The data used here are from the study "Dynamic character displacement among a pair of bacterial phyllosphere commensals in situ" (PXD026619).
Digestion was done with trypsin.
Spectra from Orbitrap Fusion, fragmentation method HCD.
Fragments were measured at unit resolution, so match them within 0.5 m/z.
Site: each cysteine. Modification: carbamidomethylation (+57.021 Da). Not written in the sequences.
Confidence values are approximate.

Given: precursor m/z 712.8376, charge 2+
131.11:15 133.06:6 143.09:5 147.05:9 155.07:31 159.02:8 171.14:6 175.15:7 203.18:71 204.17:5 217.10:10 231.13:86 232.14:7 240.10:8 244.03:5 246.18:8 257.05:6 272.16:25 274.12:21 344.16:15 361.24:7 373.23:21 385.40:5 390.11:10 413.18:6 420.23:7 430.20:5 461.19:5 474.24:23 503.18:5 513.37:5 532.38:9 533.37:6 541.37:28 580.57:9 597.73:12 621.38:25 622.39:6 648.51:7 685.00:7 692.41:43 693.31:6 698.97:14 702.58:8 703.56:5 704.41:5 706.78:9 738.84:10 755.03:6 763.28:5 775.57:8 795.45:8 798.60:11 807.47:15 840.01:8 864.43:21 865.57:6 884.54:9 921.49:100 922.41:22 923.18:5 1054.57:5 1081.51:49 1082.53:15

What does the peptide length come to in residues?
Residue count: 13.

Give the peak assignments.
175.15 y1
272.16 y2
373.23 y3
474.24 y4
621.38 y5
692.41 y6
807.47 y7
864.43 y8
921.49 y9
461.19 y9²⁺
1081.51 y10
541.37 y10²⁺
597.73 y11²⁺
231.13 b2
344.16 b3
532.38 y10-H2O²⁺
203.18 a2
622.39 y5+i
693.31 y6+i
865.57 y8+i
922.41 y9+i
1082.53 y10+i

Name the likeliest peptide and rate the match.
  VMLCGGDAFTTPR	99%

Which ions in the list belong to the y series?
y1, y2, y3, y4, y5, y6, y7, y8, y9, y10 and y11.

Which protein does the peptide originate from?
Pirin family protein (HKX05_12825, A0A7Y7QXV0, Sphingomonas sanguinis), residues 238 to 250; the same sequence is also encoded elsewhere (other genes: 4).

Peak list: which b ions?
b2 and b3.

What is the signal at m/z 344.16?
m/z 344.16, ion b3, the first 3 residues (VML), charge 1+.